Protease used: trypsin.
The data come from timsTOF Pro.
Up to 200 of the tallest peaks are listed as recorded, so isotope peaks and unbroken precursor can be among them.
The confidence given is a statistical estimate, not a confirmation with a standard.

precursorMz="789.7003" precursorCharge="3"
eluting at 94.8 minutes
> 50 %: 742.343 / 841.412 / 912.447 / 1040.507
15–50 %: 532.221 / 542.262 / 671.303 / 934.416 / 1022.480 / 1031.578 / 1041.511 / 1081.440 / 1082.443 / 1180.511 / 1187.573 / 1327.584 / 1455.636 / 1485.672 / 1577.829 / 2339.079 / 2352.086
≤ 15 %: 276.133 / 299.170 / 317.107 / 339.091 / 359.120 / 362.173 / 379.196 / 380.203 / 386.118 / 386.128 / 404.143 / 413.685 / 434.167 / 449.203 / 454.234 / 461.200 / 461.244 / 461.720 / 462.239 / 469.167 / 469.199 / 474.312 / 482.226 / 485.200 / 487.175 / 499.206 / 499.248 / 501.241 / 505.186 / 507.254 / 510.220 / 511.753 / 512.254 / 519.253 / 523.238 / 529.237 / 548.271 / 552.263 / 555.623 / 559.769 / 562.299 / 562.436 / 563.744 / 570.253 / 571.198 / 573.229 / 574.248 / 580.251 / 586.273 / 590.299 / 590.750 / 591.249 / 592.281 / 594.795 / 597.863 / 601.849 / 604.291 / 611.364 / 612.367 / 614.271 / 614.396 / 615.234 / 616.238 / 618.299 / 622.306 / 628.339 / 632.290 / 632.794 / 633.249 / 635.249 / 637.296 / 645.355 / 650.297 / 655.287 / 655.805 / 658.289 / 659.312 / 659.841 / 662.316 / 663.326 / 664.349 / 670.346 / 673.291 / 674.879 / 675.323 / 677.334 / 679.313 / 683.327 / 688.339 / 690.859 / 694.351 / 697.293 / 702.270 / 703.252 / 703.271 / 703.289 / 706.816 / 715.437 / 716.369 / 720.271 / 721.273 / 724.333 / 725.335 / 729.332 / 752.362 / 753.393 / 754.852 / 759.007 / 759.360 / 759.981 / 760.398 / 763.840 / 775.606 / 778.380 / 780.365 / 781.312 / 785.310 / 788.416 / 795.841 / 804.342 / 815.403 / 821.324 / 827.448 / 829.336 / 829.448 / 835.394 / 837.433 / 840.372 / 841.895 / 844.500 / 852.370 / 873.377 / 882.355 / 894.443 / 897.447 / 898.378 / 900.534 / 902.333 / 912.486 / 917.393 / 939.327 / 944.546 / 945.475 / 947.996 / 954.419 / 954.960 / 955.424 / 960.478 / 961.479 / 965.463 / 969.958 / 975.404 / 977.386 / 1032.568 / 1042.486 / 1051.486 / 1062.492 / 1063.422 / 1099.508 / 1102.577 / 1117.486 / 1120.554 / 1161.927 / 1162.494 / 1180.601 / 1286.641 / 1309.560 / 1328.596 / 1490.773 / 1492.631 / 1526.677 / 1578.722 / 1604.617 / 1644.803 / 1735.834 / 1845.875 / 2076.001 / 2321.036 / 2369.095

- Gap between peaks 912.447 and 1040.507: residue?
  Taking the difference yields 128.060, in agreement with glutamine (Q), residue mass 128.059.

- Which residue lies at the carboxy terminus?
  Lysine, symbol K.

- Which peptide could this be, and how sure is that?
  {"GGDSSTQSTIM(ox)VFQAVAEYMTK": "99%"}

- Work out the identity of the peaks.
  276.133 -> int FQ, 299.170 -> int QAV, 317.107 -> b4+, 362.173 -> y3-NH3+, 379.196 -> y3+, 386.128 -> b5-H2O+, 404.143 -> b5+, 449.203 -> int STIM(ox), 461.244 -> int TIM(ox)V, 487.175 -> b6-H2O+, 505.186 -> b6+, 511.753 -> y9-H2O++, 512.254 -> y9-H2O++ iso1, 542.262 -> y4+, 615.234 -> b7-H2O+, 616.238 -> b7-H2O+ iso1, 633.249 -> b7+, 671.303 -> y5+, 702.270 -> b8-H2O+, 703.252 -> b8-NH3+, 703.271 -> b8-H2O+ iso1, 720.271 -> b8+, 721.273 -> b8+ iso1, 724.333 -> y6-H2O+, 725.335 -> y6-H2O+ iso1, 742.343 -> y6+, 815.403 -> y14-H2O++, 821.324 -> b9+, 841.412 -> y7+, 894.443 -> y8-H2O+, 912.447 -> y8+, 917.393 -> b10-NH3+, 934.416 -> b10+, 1022.480 -> y9-H2O+, 1040.507 -> y9+, 1041.511 -> y9+ iso1, 1063.422 -> b11-H2O+, 1081.440 -> b11+, 1082.443 -> b11+ iso1, 1162.494 -> b12-H2O+, 1180.511 -> b12+, 1187.573 -> y10+, 1286.641 -> y11+, 1309.560 -> b13-H2O+, 1327.584 -> b13+, 1328.596 -> b13+ iso1, 1455.636 -> b14+, 1526.677 -> b15+, 1845.875 -> y16-NH3+

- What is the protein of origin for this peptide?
  Complement C3 isoform X1 (LOC106564830, A0A1S3L7F1, Salmo salar), residues 1253 to 1274 (not unique: other genes encoding it, 1).

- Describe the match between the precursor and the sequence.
  +0.9 ppm, based on a calculated m/z of 789.6996.